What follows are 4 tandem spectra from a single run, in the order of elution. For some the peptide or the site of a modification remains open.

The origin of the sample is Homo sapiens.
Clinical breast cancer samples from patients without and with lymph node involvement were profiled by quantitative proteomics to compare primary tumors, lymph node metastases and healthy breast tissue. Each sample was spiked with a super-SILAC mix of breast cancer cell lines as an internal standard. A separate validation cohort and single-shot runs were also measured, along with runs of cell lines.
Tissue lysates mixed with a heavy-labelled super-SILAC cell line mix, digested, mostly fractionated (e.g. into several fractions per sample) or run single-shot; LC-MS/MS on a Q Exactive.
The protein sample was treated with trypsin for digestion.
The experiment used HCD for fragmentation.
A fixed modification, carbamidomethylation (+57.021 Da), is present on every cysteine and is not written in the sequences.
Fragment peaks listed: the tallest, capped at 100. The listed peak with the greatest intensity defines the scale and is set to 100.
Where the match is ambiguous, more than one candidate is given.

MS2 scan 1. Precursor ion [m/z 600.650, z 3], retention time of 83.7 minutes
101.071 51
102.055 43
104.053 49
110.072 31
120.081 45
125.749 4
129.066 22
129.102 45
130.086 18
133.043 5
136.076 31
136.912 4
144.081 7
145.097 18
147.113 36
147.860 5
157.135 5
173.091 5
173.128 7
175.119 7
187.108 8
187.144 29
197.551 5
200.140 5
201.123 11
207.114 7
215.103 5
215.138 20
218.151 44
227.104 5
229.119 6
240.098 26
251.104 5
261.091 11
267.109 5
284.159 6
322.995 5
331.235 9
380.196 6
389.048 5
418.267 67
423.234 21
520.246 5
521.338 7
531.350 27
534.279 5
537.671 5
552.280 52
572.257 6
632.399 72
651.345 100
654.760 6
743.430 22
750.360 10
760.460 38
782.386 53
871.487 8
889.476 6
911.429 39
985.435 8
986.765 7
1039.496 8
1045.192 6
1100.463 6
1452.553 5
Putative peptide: TAIHEVMEQQTISIAK at M+1 (probable, 90%)
PTMs: none; Elemental formula: C77H131N21O26S; Theoretical neutral mass: 1797.9295 Da; Neutral mass: 1798.928 Da (M+1 peak)
Peak annotations: 651.345 = b6, 632.399 = y6, 418.267 = y4, 782.386 = b7, 552.280 = b5, 101.071 = immonium Q, 104.053 = immonium M, 129.102 = y1-H2O, 218.151 = y2, 102.055 = immonium E, 911.429 = b8, 760.460 = y7, 147.113 = y1, 110.072 = immonium H, 187.144 = internal TI-CO, 531.350 = y5, 743.430 = y7-NH3, 423.234 = b4, 215.138 = internal TI, 130.086 = y1-NH3, 145.097 = a2, 261.091 = internal ME, 201.123 = y2-NH3, 331.235 = y3, 871.487 = y8-NH3, 1039.496 = b9, 380.196 = internal IHE, 229.119 = internal EV, 200.140 = y2-H2O, 520.246 = b9(2+), 173.091 = b2, 267.109 = internal HE

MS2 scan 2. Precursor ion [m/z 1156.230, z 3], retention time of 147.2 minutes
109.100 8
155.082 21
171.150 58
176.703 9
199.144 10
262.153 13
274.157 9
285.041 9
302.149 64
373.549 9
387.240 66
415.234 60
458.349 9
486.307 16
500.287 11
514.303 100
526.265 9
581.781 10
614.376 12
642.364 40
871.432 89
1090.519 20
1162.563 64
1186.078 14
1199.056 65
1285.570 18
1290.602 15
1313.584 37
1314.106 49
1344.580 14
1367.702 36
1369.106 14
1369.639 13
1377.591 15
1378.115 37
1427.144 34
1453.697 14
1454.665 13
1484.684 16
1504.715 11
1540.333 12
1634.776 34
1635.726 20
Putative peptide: VVPGFIVQGGDPTGTGSGGESIYGAPFKDEFHSR at M+1 (favoured, 70%); alternatively VVPGFIVQ[Deamidated]GGDPTGTGSGGESIYGAPFKDEFHSR (outside chance, 15%)
Either deamidation, or the instrument picked a heavier isotope.
Neutral mass: 3465.668 Da (M+1 peak)
Peak annotations under the best match: 514.303 = internal PGFIV, 1199.056 = y23(2+), 302.149 = internal PGF, 1162.563 = y9, 415.234 = internal PGFI, 171.150 = a2, 642.364 = internal PGFIVQ, 1313.584 = y26(2+), 1427.144 = y28(2+), 1290.602 = y11, 1369.106 = y27-NH3(2+), 1453.697 = y12, 262.153 = y2, 500.287 = b5, 199.144 = b2, 581.781 = y9(2+)

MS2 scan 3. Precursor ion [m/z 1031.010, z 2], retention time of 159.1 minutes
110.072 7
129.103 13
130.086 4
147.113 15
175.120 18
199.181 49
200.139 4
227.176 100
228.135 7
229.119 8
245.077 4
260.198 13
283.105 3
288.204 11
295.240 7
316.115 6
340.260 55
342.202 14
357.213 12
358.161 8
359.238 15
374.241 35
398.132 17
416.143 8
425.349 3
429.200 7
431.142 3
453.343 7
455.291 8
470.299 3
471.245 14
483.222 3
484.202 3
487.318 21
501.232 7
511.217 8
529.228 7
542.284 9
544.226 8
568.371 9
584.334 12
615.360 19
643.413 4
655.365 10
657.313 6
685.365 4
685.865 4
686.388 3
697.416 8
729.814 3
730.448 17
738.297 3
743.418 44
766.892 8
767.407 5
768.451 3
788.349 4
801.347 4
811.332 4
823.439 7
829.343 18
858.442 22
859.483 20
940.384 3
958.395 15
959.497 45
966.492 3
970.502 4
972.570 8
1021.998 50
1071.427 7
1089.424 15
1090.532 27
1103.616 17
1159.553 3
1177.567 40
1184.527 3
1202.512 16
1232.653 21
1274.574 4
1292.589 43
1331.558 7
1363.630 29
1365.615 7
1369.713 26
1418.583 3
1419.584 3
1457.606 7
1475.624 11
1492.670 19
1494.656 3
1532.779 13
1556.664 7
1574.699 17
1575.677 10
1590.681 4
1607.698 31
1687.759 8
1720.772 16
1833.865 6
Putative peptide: IIILDEADSMTDGAQQALR at M+1 (probable, 85%); alternatively something unlisted (outside chance, 15%)
PTMs: none; Elemental formula: C86H146N24O32S; Theoretical neutral mass: 2059.0256 Da; Neutral mass: 2060.005 Da (M+1 peak)
Peak annotations: 227.176 = b2, 340.260 = b3, 1021.998 = precursor-NH3(2+), 199.181 = a2, 959.497 = y9, 743.418 = y7, 1292.589 = y12, 1177.567 = y11, 1607.698 = y15, 1363.630 = y13, 1090.532 = y10, 858.442 = y8, 1492.670 = y14, 615.360 = y5, 175.120 = y1, 1720.772 = y16, 359.238 = y3, 471.245 = y9-H2O(2+), 342.202 = internal ILD, 288.204 = y2, 568.371 = b5, 358.161 = internal LDE, 229.119 = internal LD, 697.416 = b6, 429.200 = internal LDEA, 453.343 = b4, 316.115 = internal DEA, 1833.865 = y17, 245.077 = internal DE, 970.502 = b9, 1590.681 = y15-NH3, 1274.574 = y12-H2O, 1159.553 = y11-H2O, 686.388 = y6, 425.349 = a4, 431.142 = internal DEAD, 768.451 = b7

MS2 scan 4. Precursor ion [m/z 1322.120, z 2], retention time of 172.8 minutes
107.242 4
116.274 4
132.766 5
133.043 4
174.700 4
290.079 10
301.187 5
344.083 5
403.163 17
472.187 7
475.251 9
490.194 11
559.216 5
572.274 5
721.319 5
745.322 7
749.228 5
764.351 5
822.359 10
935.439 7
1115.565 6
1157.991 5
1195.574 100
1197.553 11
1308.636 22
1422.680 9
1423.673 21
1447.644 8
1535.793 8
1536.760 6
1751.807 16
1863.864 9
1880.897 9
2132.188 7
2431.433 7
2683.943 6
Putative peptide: CELSSSVQTDIN[Deamidated]LPYLTMDSSGPK (probable, 95%)
PTMs: deamidation on N12; Elemental formula: C111H179N27O43S2; Theoretical neutral mass: 2642.2092 Da; Neutral mass: 2642.225 Da
Peak annotations: 1195.574 = y11, 1308.636 = y12, 1423.673 = y13, 403.163 = b3, 490.194 = b4, 822.359 = y8, 290.079 = b2, 1880.897 = y17, 475.251 = y5, 1863.864 = y17-NH3, 472.187 = b4-H2O, 935.439 = y9, 745.322 = b7-H2O, 1536.760 = y14, 721.319 = y7, 301.187 = y3, 572.274 = y6-H2O, 559.216 = b5-H2O, 133.043 = a1